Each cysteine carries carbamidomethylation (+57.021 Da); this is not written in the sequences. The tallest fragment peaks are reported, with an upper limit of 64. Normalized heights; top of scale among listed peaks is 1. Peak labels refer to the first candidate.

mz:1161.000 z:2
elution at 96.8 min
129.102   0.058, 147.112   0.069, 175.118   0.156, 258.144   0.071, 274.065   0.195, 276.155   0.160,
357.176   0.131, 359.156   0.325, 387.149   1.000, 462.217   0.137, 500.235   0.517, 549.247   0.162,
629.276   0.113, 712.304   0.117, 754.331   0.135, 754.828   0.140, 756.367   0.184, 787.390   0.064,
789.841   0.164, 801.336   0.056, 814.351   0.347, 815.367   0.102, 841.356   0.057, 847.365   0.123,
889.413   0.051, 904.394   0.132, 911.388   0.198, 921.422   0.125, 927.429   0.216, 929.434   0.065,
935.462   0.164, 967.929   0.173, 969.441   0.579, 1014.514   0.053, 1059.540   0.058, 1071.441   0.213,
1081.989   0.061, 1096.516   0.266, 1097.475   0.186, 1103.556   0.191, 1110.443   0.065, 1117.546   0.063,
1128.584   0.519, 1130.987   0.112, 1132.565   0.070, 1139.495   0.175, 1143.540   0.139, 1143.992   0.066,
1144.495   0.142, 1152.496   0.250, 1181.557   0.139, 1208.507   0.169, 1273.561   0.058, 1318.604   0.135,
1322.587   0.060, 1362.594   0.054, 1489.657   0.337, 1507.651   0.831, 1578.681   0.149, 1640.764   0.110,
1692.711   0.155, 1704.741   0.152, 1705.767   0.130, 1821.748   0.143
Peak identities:
147.112 y1
276.155 y2
462.217 y4
549.247 y5
712.304 y6
841.356 y7
1071.441 y9
1208.507 y10
1507.651 y13
754.331 y13(2+)
1578.681 y14
789.841 y14(2+)
1692.711 y15
1821.748 y16
911.388 y16(2+)
967.929 y17(2+)
1081.989 y19(2+)
274.065 b2
387.149 b3
500.235 b4
629.276 b5
814.351 b7
129.102 y1-18
258.144 y2-18
1489.657 y13-18
359.156 a3
1152.496 p-17(2+)
357.176 IEN internal
754.828 y13(2+)+i
Top hit: [Carbamyl]-DDIIENAPTTHTEEYSGEEK (confidence 99%)
Mods: carbamylation on the N-terminus; Molecular formula: C96H145N25O42; Monoisotopic mass: 2319.9979 Da; Share of listed intensity explained: 57%; Bonds covered: 15 of 19; Protein: Protein arginine N-methyltransferase 5 (PRMT5, O14744); Species: Homo sapiens; Precursor neutral mass: 2319.985 Da; Residues the ladder does not order: P8-T10, T12-E13, G17-E18

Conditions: Organism of origin: Homo sapiens. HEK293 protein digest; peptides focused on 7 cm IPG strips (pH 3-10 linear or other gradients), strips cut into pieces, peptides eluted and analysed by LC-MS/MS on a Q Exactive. Sample details: run type: fraction series; strain: HEK293; material: cells; dose: 250 µg peptide; fraction: 01. Peptides were produced with trypsin as the protease. Fragmentation mode: HCD.